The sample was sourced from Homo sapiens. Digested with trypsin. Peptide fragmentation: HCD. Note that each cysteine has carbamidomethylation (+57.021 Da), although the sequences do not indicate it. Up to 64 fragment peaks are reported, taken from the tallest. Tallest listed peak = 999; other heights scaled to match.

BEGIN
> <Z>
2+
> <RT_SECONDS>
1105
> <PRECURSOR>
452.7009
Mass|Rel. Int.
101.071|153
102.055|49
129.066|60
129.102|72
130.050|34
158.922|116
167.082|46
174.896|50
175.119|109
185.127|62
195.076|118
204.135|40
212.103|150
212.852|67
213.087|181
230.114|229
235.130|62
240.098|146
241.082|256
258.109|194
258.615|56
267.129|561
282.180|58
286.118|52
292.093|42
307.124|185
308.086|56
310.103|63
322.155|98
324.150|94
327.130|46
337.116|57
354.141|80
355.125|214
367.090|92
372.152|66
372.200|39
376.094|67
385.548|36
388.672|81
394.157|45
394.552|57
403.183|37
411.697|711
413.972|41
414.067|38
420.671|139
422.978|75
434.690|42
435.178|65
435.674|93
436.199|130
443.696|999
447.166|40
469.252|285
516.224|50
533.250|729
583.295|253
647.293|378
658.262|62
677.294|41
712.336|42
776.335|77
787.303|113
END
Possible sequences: {"QENPNM(+15.99)R": "99%"}
Mods: oxidation on M6 | Elemental formula: C34H57N13O14S | Precursor error: +0.4 ppm | Explained intensity: 64% | Species: Homo sapiens | Order taken from the database: none
What each peak is: 101.071: a1 | 102.055: immonium E | 175.119: y1 | 212.103: int. NP | 230.114: a2 | 235.130: y4-CH4SO 2+ | 240.098: b2-H2O | 241.082: b2-NH3 | 258.109: b2 | 258.615: y4-NH3 2+ | 267.129: y4 2+ | 322.155: y2 | 324.150: y5 2+ | 354.141: b3-H2O | 355.125: b3-NH3 | 372.152: b3 | 372.200: y3-CH4SO | 388.672: y6 2+ | 436.199: y3 | 443.696: prec-H2O 2+ | 469.252: y4-CH4SO | 516.224: y4-NH3 | 533.250: y4 | 583.295: y5-CH4SO | 647.293: y5 | 712.336: y6-CH4SO | 776.335: y6